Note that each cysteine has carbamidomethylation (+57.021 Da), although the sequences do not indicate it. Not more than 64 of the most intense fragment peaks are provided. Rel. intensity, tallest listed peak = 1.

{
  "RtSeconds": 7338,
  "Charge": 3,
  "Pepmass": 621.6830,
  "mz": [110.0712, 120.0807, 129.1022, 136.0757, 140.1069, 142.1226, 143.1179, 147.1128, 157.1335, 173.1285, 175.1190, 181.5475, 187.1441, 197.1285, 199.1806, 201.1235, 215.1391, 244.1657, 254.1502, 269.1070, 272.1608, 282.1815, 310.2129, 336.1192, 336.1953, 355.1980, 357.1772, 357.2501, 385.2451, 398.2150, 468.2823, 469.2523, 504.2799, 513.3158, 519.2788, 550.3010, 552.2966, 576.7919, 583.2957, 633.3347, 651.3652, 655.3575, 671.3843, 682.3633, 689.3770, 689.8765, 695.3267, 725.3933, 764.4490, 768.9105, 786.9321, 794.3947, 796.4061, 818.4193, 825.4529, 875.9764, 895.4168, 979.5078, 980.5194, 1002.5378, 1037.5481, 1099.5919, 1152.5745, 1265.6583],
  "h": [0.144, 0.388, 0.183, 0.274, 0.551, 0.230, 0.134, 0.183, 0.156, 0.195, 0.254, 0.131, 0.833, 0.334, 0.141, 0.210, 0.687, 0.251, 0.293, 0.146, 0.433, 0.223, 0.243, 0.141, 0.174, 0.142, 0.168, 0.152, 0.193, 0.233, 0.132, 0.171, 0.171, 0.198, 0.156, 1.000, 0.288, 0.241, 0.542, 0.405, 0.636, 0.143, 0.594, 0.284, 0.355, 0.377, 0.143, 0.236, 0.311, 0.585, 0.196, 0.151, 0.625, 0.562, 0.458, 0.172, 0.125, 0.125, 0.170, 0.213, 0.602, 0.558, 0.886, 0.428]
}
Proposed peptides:
#1 MHLGLVIPK(prop)EGCK(prop)IR (0.90)
Modified residues: propionylation on K9 and propionylation on K13
Formula: C83H143N23O21S2
Calculated mass: 1862.0270 Da
Explained intensity: 23%
Taxon: Homo sapiens
Interpreted peaks: y1 (175.12) | y5 (689.38) | y6 (818.42) | y7 (1002.54) | y8 (1099.59) | y8²⁺ (550.30) | b2 (269.11) | b5 (552.30) | b6 (651.37) | b7 (764.45) | int(VIP) (310.21) | H immonium (110.07)

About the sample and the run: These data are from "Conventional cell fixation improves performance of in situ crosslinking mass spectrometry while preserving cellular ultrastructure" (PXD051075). The study's record names Escherichia coli and Homo sapiens. Recorded for this sample: strain: A549; material: cells; treatment: 4% formaldehyde fixation; dose: 1 mM labeling reagent; time: 30 min labeling; medium: Ham's F-12K with 10% FBS. The enzyme used for digestion was trypsin. Peptides were fragmented with HCD and the spectra were recorded on Orbitrap Eclipse.